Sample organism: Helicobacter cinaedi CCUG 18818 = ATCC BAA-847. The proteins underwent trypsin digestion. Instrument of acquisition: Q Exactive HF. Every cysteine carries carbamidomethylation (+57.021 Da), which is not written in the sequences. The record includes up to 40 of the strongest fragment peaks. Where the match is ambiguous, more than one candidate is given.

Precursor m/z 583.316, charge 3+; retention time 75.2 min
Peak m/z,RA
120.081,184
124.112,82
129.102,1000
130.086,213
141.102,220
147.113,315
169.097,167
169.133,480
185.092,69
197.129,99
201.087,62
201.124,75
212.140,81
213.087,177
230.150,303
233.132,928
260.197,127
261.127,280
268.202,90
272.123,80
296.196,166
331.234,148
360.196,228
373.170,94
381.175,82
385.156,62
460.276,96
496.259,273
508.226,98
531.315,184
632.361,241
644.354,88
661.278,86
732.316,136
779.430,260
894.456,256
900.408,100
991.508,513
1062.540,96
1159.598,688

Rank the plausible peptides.
M[Oxidation]LVTKPAPDFTAEAIK [confident, 99%]

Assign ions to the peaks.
{"147.113": "y1", "260.197": "y2", "331.234": "y3", "460.276": "y4", "531.315": "y5", "632.361": "y6", "779.430": "y7", "894.456": "y8", "991.508": "y9", "496.259": "y9^2", "1062.540": "y10", "1159.598": "y11", "644.354": "y12^2", "261.127": "b2", "360.196": "b3", "129.102": "y1-18", "130.086": "y1-17", "197.129": "b2-64", "296.196": "b3-64", "233.132": "a2", "141.102": "int PA-28", "169.097": "int PA", "185.092": "int PD-28", "201.087": "int AE", "201.124": "int VT", "212.140": "int TK-18", "213.087": "int PD", "230.150": "int TK", "272.123": "int AEA", "373.170": "int TAEA", "381.175": "int PAPD", "661.278": "int PDFTAE", "120.081": "imm. F"}

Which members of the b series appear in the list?
b2 and b3.

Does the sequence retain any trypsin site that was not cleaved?
None present.

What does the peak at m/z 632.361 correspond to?
mz=632.361; ion=y6; description=the last 6 residues (TAEAIK), charge 1+

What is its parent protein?
26 kDa antigen (ahpC, A0AAI8QGK0), residues 1 to 16.